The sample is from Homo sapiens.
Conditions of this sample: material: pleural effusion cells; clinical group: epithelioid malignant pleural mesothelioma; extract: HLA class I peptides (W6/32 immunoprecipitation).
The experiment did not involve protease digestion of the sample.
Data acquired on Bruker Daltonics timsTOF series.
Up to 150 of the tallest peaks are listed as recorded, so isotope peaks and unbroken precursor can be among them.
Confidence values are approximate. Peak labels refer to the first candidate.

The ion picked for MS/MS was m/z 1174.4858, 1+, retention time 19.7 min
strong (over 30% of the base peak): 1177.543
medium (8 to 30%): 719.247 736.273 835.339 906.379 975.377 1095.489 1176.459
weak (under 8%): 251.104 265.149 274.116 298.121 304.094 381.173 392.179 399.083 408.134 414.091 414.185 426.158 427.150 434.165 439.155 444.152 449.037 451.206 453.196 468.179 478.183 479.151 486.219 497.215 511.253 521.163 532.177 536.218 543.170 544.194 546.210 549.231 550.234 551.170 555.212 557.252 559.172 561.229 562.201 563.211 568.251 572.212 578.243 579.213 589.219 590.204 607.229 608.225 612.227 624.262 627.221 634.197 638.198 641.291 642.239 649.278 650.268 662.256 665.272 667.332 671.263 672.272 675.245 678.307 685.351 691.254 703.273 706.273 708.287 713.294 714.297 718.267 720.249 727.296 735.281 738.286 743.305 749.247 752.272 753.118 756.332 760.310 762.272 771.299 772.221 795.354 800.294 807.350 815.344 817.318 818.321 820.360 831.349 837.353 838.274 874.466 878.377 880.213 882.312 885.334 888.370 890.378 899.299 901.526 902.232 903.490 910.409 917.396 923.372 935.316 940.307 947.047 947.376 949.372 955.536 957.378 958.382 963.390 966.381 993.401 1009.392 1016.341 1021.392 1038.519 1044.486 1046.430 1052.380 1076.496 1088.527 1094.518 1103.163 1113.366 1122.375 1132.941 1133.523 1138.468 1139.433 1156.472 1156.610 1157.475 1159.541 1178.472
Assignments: 568.251 -> y5, 917.396 -> y8 +ADY, 1046.430 -> y9 +E, 607.229 -> b5, 736.273 -> b6 +E, 835.339 -> b7 +V, 906.379 -> b8 +A, 993.401 -> b9 +S, 251.104 -> y2-H2O, 713.294 -> y6-H2O, 589.219 -> b5-H2O, 590.204 -> b5-NH3, 718.267 -> b6-H2O, 719.247 -> b6-NH3, 817.318 -> b7-H2O, 888.370 -> b8-H2O, 975.377 -> b9-H2O, 708.287 -> a6, 807.350 -> a7, 878.377 -> a8, 1156.472 -> precursor-H2O, 392.179 -> internal YEV, 408.134 -> internal DYE, 608.225 -> b5 iso1, 714.297 -> y6-H2O iso1, 720.249 -> b6-NH3 iso1, 818.321 -> b7-H2O iso1, 1157.475 -> precursor-H2O iso1
Best hit: QEADYEVASY (near certain, 99%)
PTMs: none; Calculated mass: 1173.4826 Da; Error: -3.5 ppm; Cleavages seen: 7 of 9; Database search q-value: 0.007; Source protein: Constitutive coactivator of peroxisome proliferator-activated receptor gamma (FAM120B, Q96EK7); Order not fixed by the main ion series: A3-Y5